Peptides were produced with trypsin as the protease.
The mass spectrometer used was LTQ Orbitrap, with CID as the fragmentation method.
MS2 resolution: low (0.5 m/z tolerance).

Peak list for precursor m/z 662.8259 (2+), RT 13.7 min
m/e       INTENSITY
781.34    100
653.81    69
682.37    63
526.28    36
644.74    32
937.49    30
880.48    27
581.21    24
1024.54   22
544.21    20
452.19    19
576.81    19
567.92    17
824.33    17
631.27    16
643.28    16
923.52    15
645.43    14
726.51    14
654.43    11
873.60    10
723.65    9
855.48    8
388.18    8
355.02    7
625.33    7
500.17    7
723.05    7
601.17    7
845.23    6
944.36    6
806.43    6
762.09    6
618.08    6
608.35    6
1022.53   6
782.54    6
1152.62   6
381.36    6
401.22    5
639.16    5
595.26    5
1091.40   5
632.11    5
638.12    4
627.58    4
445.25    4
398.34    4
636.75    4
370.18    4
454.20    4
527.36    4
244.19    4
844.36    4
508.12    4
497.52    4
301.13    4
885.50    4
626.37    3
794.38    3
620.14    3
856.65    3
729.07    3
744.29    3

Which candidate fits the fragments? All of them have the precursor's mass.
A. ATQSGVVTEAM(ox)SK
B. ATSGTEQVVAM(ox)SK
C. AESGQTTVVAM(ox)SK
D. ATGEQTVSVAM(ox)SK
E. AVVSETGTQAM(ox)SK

A = ATQSGVVTEAM(ox)SK. Totals of matched b and y ions: 20 for A, 9 for B, 6 for C, 9 for D and 7 for E.

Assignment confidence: very strong
Interpreted peaks: {"y4": 452.19, "y5": 581.21, "y6": 682.37, "y7": 781.34, "y8": 880.48, "y9": 937.49, "y10": 1024.54, "y11": 1152.62, "y11^2+": 576.81, "b3": 301.13, "b4": 388.18, "b5": 445.25, "b6": 544.21, "b7": 643.28, "b8": 744.29, "b9": 873.60, "b10": 944.36, "b11": 1091.40, "y11-H2O^2+": 567.92, "b4-H2O": 370.18, "b6-H2O": 526.28, "b7-H2O": 625.33, "b8-H2O": 726.51, "b9-H2O": 855.48, "prec-H2O^2+": 653.81, "y7 M+1": 782.54, "b9-H2O M+1": 856.65}